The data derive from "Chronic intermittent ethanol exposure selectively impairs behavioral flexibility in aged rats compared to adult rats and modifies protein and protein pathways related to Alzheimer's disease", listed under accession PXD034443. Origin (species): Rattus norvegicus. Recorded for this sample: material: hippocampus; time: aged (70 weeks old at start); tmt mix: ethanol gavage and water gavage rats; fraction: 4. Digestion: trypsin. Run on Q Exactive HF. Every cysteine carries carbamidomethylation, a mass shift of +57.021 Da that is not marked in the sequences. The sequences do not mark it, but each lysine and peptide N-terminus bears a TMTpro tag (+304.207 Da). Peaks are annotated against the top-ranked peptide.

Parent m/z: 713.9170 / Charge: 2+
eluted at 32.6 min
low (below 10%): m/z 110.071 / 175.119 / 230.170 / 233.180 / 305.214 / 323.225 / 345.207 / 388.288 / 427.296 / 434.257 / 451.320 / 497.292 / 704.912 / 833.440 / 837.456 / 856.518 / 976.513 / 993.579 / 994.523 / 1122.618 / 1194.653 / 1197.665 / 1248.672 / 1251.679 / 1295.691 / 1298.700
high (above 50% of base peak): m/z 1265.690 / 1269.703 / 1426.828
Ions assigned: no ion series assigned
Proposed peptides: not identified
Measured neutral mass: 1425.819 Da